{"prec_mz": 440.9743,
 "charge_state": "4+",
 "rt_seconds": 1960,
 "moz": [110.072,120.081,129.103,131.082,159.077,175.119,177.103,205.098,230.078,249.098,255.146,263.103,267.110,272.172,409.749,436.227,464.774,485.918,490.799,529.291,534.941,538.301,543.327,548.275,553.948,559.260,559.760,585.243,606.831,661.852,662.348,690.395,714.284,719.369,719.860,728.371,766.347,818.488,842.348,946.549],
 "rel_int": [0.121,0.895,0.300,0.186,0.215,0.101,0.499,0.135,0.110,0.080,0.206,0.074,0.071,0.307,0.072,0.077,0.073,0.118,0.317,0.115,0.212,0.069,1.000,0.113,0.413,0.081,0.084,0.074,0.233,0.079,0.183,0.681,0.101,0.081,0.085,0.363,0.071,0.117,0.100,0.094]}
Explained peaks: 175.119 [y1], 272.172 [y2], 543.327 [y5], 690.395 [y6], 818.488 [y7], 409.749 [y7^2], 946.549 [y8], 538.301 [y9^2], 606.831 [y10^2], 728.371 [y12^2], 485.918 [y12^3], 534.941 [y13^3], 553.948 [y14^3], 159.077 [b2], 255.146 [y2-NH3], 464.774 [y8-H2O^2], 529.291 [y9-H2O^2], 661.852 [y11-H2O^2], 662.348 [y11-NH3^2], 719.369 [y12-H2O^2], 719.860 [y12-NH3^2], 131.082 [a2], 177.103 [internal GF-CO], 205.098 [internal GF], 249.098 [internal HE-H2O], 263.103 [internal FD], 267.110 [internal HE], 110.072 [imm(H)], 120.081 [imm(F)]
Call: TGFDQHEQKFTGLPR
Confidence in the match: firm
Competing matches: none found
Mods: none | Elemental formula: C78H117N23O24 | Theoretical neutral mass: 1759.8642 Da | Error: +2.2 ppm | Explained intensity: 83% | From protein: Serine/threonine-protein kinase PAK 4 (PAK4, O96013) | Residues: 23-37 | Protein's organism: Homo sapiens | Measured neutral mass: 1759.868 Da | Stretches of unproven order: D4-Q5, T11-L13

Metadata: This one is from Homo sapiens. Dissociation method: HCD.